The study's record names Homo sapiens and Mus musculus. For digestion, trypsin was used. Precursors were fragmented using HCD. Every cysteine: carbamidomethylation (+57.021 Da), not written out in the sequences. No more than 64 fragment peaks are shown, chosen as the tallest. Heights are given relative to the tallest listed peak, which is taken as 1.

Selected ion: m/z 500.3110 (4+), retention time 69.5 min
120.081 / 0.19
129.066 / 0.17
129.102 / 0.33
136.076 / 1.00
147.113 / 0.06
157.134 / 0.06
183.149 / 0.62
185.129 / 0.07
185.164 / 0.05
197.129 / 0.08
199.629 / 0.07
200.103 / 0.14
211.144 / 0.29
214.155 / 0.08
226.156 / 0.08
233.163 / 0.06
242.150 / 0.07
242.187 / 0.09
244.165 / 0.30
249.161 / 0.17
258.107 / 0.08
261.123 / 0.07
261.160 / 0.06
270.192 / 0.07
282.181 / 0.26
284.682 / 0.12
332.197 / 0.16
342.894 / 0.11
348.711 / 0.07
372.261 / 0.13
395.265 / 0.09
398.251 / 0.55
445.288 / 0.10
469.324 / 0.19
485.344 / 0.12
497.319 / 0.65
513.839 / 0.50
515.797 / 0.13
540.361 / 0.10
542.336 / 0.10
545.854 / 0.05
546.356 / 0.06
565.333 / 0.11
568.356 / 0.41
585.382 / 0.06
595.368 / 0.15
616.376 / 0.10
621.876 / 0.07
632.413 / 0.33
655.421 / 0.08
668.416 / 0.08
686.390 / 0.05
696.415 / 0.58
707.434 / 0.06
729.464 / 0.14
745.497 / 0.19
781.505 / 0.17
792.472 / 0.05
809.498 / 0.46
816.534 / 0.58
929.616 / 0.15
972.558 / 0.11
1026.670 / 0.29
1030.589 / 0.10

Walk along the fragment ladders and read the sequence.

Precursor m/z = 500.3110, charge = 4+, neutral mass = 1997.215 Da.

From a start of water plus a proton (19.018), the y ions read from the C-terminal end:
y1 147.113: +128.095 = K
y2 244.165: +97.052 = P
y3 372.261: +128.096 = K
y4 485.344: +113.083 = L/I
y5 632.413: +147.069 = F
y6 745.497: +113.084 = L/I
y7 816.534: +71.037 = A
y8 929.616: +113.082 = L/I
y9 1026.670: +97.054 = P
Going from the last y ion to the whole peptide (MH+): 971.55 = a gap, not read here

From a start of one proton (1.007), the b ions read from the N-terminal end:
b2 270.192: +269.185 = perhaps L/I + R (order unknown)
b3 398.251: +128.059 = Q
b4 497.319: +99.068 = V
b5 568.356: +71.037 = A
b6 696.415: +128.059 = Q
b7 809.498: +113.083 = L/I
b8 972.558: +163.060 = Y

Together the steps give (269.185 Da)QVAQLYPLALFLKPK, with each open stretch written as its mass. Leu and Ile weigh the same, so both are written L.

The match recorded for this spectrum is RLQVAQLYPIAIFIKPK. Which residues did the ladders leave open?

- RL: calculated 269.185, observed 269.185
Calculated mass 1997.219 Da; observed 1997.215 Da.

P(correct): 99%
Marked peaks:
y1 147.113
y2 244.165
y3 372.261
y4 485.344
y5 632.413
y6 745.497
y7 816.534
y8 929.616
y9 1026.670
y9++ 513.839
y9+++ 342.894
y10++ 595.368
b2 270.192
b3 398.251
b3++ 199.629
b4 497.319
b4++ 249.161
b5 568.356
b5++ 284.682
b6 696.415
b6++ 348.711
b7 809.498
b8 972.558
y1-H2O 129.102
y2-H2O 226.156
y12-NH3++ 707.434
b7-NH3 792.472
a4 469.324
a5 540.361
a6 668.416
a7 781.505
internal IA-CO 157.134
internal PI-CO 183.149
internal IA 185.129
internal AQ 200.103
internal PI 211.144
internal LQ-CO 214.155
internal IF-CO 233.163
internal LQ 242.150
internal IK 242.187
internal YP 261.123
internal IF 261.160
internal PIA 282.181
internal AIF 332.197
internal PIAI 395.265
internal PIAIF 542.336
internal PIAIFI 655.421
imm. F 120.081
imm. Y 136.076